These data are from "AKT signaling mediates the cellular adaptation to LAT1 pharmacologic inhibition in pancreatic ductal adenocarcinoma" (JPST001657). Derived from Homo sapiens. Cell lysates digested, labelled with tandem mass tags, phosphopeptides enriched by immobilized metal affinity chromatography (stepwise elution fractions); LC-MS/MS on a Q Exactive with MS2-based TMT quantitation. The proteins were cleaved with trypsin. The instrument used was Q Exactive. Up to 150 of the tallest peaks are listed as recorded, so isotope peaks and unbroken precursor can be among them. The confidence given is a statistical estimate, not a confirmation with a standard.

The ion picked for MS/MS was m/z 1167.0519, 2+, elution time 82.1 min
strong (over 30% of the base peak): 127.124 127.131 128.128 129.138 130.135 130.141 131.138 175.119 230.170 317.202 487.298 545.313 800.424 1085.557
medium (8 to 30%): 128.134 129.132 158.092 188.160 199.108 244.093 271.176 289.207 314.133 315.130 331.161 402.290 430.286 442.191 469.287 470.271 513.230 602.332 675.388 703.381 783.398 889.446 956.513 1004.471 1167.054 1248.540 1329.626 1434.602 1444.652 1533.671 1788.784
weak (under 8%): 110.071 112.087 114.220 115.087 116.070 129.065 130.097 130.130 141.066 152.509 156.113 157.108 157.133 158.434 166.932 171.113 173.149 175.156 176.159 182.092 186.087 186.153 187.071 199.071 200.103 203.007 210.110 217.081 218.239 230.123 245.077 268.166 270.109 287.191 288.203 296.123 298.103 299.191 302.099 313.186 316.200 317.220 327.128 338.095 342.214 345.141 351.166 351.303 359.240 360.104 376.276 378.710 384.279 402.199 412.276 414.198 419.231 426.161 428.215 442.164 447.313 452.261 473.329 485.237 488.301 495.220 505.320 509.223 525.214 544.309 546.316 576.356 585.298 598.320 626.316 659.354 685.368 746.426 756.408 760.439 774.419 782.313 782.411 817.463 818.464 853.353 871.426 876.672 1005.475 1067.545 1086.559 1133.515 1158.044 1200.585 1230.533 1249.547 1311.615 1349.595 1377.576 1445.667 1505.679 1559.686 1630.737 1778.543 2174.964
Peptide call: [TMT6plex]-SIDGTADDEDEGVPTDQAIR
How sure: very strong
PTMs: a TMT 6/10/11-plex tag on the N-terminus
Formula: C92[13C]4H154N25[15N]O41
Precursor error: +1.0 ppm
Bond coverage: 18 of 19
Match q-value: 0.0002
Protein: Sister chromatid cohesion protein PDS5 homolog B (PDS5B, Q9NTI5)
Residues: 628-647
Residues the ladder does not order: T15-D16
Labelled peaks: 112.09: imm R-17, 127.12: reporter ion, 127.13: reporter ion, 128.13: reporter ion, 128.13: reporter ion, 129.13: reporter ion, 129.14: reporter ion, 130.13: reporter ion, 130.14: reporter ion, 130.14: reporter ion, 131.14: reporter ion, 157.11: y1-18, 158.09: y1-17, 171.11: internal PT-28, 175.12: y1, 187.07: internal AD, 199.07: internal TD-18, 199.11: internal PT, 200.10: internal QA, 217.08: internal TD, 230.17: intact tag, 244.09: internal DQ, 245.08: internal DE, 271.18: y2-17, 288.20: y2, 289.21: a1, 296.12: internal PTD-18, 302.10: internal ADD, 313.19: internal QAI, 314.13: internal PTD, 315.13: internal DQA, 317.20: b1, 327.13: internal TDQ-18, 342.21: y3-17, 345.14: internal TDQ, 359.24: y3, 360.10: internal DDE, 402.29: a2, 412.28: b2-18, 428.22: internal DQAI, 430.29: b2, 442.19: internal PTDQ, 469.29: y4-18, 470.27: y4-17, 487.30: y4, 488.30: y4 isotope, 513.23: internal PTDQA, 545.31: b3, 546.32: b3 isotope, 585.30: y5-17, 602.33: b4, 626.32: internal PTDQAI, 675.39: a5, 685.37: b5-18, 703.38: b5, 746.43: a6, 756.41: b6-18, 774.42: b6, 782.41: y7-18, 783.40: y7-17, 800.42: y7, 871.43: b7-18, 889.45: b7, 956.51: y9, 1004.47: b8, 1005.48: b8 isotope, 1067.55: y10-18, 1085.56: y10, 1086.56: y10 isotope, 1133.52: b9, 1158.04: parent-18^2, 1167.05: parent^2, 1200.59: y11, 1230.53: b10-18, 1248.54: b10, 1249.55: b10 isotope, 1311.62: y12-18, 1329.63: y12, 1349.60: a11, 1377.58: b11, 1434.60: b12, 1444.65: y13, 1445.67: y13 isotope, 1505.68: a13, 1533.67: b13, 1559.69: y14, 1630.74: b14, 1788.78: y17